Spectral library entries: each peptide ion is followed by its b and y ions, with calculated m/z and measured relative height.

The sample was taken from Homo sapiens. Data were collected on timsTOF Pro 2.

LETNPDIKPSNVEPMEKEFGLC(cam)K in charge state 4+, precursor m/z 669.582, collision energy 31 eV
243.134 64 b2
619.799 44 y10 2+
753.360 28 y6
783.388 36 b7
882.918 100 y15 2+
1010.498 42 y8
1109.548 48 y19 2+
1238.591 22 y10
1367.633 40 y11

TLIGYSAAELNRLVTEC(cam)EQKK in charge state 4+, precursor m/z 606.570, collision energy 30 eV
215.139 83 b2
692.340 65 y5
706.377 100 b7
751.422 38 b14 2+
759.409 89 y12 2+
821.382 51 y6
823.930 76 y13 2+
859.449 78 y14 2+
894.967 60 y15 2+
906.457 46 b9
922.430 19 y7
938.483 62 y16 2+
1020.015 72 y17 2+
1048.526 83 y18 2+
1134.582 52 y9

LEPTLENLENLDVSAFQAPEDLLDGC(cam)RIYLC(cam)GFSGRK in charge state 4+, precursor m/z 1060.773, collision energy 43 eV
243.134 34 b2
441.234 83 b4
554.318 58 b5
683.361 100 b6
797.404 62 b7
910.488 99 b8
1039.531 29 b9
1128.549 73 y19 2+
1153.573 56 b10
1164.067 74 y20 2+
1228.096 42 y21 2+
1301.631 54 y22 2+
1380.665 88 y24 2+
1381.685 20 b12
1544.255 52 y27 2+
1638.822 42 b15

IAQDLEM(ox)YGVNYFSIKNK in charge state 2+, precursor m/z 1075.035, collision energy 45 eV
389.251 40 y3
428.214 69 b4
589.367 70 y5
670.341 50 b6
817.376 20 b7
899.499 42 y7
1013.541 100 y8
1112.610 46 y9
1332.695 33 y11

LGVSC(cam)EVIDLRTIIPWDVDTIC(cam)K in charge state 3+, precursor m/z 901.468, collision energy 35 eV
270.181 48 b3
357.213 33 b4
517.244 14 b5
521.275 24 y4
567.268 74 y9 2+
621.829 38 b11 2+
623.810 56 y10 2+
636.302 23 y5
646.286 18 b6
672.353 28 b12 2+
728.895 42 b13 2+
735.371 28 y6
745.355 27 b7
785.437 100 b14 2+
808.927 38 y13 2+
833.963 26 b15 2+
850.398 18 y7
858.439 21 b8
865.469 23 y14 2+
922.982 38 y15 2+
973.466 34 b9
979.524 36 y16 2+
1029.059 25 y17 2+
1036.477 14 y8
1086.550 17 b10
1093.580 16 y18 2+
1133.530 57 y9
1173.595 32 y19 2+
1217.111 26 y20 2+
1246.614 7 y10
1266.646 19 y21 2+
1295.156 30 y22 2+
1359.698 11 y11
1456.783 3 b13
1460.745 4 y12
1569.867 20 b14

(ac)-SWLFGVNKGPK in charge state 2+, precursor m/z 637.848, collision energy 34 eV
244.166 7 y2
301.187 12 y3
316.129 31 b2
429.213 23 b3
429.282 11 y4
543.325 21 y5
576.282 16 b4
633.303 6 b5
642.393 13 y6
699.415 32 y7
732.372 10 b6
846.483 100 y8
959.567 6 y9
1031.531 6 b9
1145.647 10 y10

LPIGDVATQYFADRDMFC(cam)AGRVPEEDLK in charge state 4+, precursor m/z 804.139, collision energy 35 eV
324.228 86 b3
381.250 89 b4
496.277 81 b5
504.266 38 y4
595.345 32 b6
633.309 38 y5
767.430 55 b8
776.368 100 y13 2+
829.430 34 y7
831.910 66 b15 2+
985.531 84 y8
1310.102 6 y22 2+

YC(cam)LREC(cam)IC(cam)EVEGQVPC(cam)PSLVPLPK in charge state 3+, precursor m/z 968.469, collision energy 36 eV
437.185 50 b3
454.302 49 y4
553.371 39 y5
554.315 62 y10 2+
603.849 47 y11 2+
642.762 36 b9 2+
666.455 43 y6
692.296 60 b10 2+
696.389 43 y13 2+
756.818 27 b11 2+
810.445 50 y15 2+
849.358 54 b13 2+
850.540 29 y8
898.892 100 b14 2+
995.444 22 b7
1010.570 21 y9
1027.434 33 b16 2+
1107.623 74 y10
1176.018 43 b19 2+
1206.692 24 y11
1225.552 51 b20 2+
1284.517 32 b9
1334.750 28 y12
1391.771 32 y13
1512.628 14 b11

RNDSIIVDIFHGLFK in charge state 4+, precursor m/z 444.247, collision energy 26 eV
136.079 6 b2 2+
386.178 37 b3
464.287 64 y4
473.210 89 b4
538.300 86 y9 2+
586.294 100 b5
601.346 67 y5
684.357 51 b12 2+
699.378 52 b6
748.414 55 y6
861.498 66 y7
913.474 6 b8
976.525 61 y8

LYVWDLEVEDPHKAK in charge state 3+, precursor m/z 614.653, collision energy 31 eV
277.155 95 b2
376.223 51 b3
462.251 66 y8 2+
483.304 42 y4
526.772 71 y9 2+
580.357 50 y5
583.314 62 y10 2+
640.828 68 y11 2+
677.329 44 b5
695.383 46 y6
733.867 100 y12 2+
783.402 90 y13 2+
824.426 38 y7
864.933 58 y14 2+
923.495 37 y8
1052.537 38 y9
1165.621 78 y10
1280.648 25 y11
1466.727 39 y12

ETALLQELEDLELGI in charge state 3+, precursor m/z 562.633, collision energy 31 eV
302.135 80 b3
415.219 50 b4
528.303 88 b5
788.404 62 y7
1030.530 92 y9
1158.589 100 y10
1255.642 45 b11
1271.673 24 y11

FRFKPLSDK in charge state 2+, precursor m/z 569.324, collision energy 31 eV
304.177 58 b2
349.172 100 y3
462.256 59 y4
559.309 54 y5
579.340 60 b4
687.404 34 y6
789.477 86 b6
834.472 22 y7
876.509 34 b7
991.536 28 b8

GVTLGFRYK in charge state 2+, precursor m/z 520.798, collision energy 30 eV
258.145 23 b3
310.176 23 y2
466.277 15 y3
613.346 19 y4
670.367 100 y5
731.420 25 b7
783.451 36 y6
884.499 48 y7
894.483 19 b8

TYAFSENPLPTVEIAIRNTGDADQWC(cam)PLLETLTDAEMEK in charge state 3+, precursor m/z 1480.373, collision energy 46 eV
699.298 70 b6
813.341 81 b7
1120.531 81 b10
1166.525 80 y10
1181.090 72 b22 2+
1279.609 37 y11
1347.113 94 y23 2+
1392.693 63 y12
1439.173 100 y25 2+